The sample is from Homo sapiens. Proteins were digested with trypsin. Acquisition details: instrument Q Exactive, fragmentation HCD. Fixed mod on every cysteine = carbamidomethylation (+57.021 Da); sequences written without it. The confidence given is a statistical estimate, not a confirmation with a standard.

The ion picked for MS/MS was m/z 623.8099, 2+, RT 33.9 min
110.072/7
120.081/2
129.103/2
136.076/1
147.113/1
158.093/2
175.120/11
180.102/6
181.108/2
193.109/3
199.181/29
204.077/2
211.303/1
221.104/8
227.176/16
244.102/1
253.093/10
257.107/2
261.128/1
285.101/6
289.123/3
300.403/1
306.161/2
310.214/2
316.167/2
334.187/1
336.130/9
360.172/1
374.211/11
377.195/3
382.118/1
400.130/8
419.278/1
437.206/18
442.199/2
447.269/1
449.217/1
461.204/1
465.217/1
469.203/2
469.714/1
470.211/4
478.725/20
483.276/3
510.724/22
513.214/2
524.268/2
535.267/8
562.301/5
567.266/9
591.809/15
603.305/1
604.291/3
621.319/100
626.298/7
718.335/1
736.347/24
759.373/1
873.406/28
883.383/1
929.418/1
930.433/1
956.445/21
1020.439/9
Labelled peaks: 175.120 is y1+ +R, 306.161 is y2+ +M, 377.195 is y3+ +A, 524.268 is y4+ +F, 621.319 is y5+ +P, 736.347 is y6+ +D, 873.406 is y7+ +H, 437.206 is y7++, 1020.439 is y8+ +M(ox), 510.724 is y8++, 567.266 is y9++ +I, 227.176 is b2+ +II, 374.211 is b3+ +M(ox), 626.298 is b5+ +HD, 158.093 is y1-NH3+, 360.172 is y3-NH3+, 604.291 is y5-NH3+, 718.335 is y6-H2O+, 956.445 is y8-CH4SO+, 478.725 is y8-CH4SO++, 535.267 is y9-CH4SO++, 310.214 is b3-CH4SO+, 447.269 is b4-CH4SO+, 562.301 is b5-CH4SO+, 199.181 is a2+, 591.809 is precursor-CH4SO++, 253.093 is int. HD, 257.107 is int. M(ox)H-CO, 261.128 is int. IM(ox), 285.101 is int. M(ox)H, 316.167 is int. PFA, 400.130 is int. M(ox)HD, 513.214 is int. IM(ox)HD, 110.072 is imm H, 120.081 is imm F
Candidate: IIM(ox)HDPFAMR (prob. 0.99)
PTMs: oxidation on M3 | Error: +4.3 ppm | Bonds covered: 9 of 9 | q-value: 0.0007